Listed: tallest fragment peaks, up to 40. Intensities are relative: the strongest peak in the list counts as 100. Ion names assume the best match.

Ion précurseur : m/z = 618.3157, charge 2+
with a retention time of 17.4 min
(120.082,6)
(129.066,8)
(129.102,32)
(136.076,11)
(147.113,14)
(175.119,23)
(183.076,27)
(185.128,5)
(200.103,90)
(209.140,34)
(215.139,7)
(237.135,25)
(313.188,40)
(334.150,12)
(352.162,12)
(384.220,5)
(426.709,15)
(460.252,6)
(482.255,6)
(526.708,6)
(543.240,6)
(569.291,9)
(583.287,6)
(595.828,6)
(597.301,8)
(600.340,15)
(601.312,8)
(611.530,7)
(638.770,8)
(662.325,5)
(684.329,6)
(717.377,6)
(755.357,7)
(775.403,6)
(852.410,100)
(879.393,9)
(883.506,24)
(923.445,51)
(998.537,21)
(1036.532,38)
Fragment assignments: 147.11 (y(1)) | 569.29 (y(5)) | 755.36 (y(7)) | 852.41 (y(8)) | 426.71 (y(8)^2+) | 923.45 (y(9)) | 1036.53 (y(10)) | 200.10 (b(2)) | 313.19 (b(3)) | 384.22 (b(4)) | 129.10 (y(1)-H2O) | 334.15 (y(6)-NH3^2+) | 183.08 (b(2)-NH3) | 185.13 (int(IA)) | 136.08 (imm Y)
Rank 1: AQIAPADSTYAK [0.99]
Mass error: -2.0 ppm
Matched intensity: 63%
Precursor neutral mass: 1234.617 Da

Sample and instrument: The digest was prepared with trypsin. Mass spectrometer: LTQ Orbitrap Elite. Fragmentation method: HCD.